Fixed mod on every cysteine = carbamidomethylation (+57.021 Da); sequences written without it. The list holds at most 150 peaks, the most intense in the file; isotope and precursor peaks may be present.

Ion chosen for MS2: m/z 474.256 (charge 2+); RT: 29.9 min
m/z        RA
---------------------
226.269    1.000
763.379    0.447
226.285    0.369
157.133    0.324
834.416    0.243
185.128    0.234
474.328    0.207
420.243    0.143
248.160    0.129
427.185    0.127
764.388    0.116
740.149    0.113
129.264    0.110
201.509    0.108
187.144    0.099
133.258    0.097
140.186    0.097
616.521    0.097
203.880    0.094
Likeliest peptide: LAEDVTATK
Match probability: 99%
Modified residues: none; Calculated mass: 946.4971 Da; Matched intensity: 39%; Organism: Chlamydomonas reinhardtii; Order taken from the database: E3-V5, T6-A7, T8-K9
Ion assignments: y7 (763.379), a2 (157.133), y8 (834.416), b2 (185.128), y4 (420.243), y2 (248.160), y7 M+1 (764.388)

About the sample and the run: Species listed for the study: Synechocystis sp. PCC 6803 and Chlamydomonas reinhardtii. Experimental condition: extract: co-immunoprecipitation eluate, in-gel trypsin digest. For digestion, trypsin was used. Note that fragmentation was by HCD.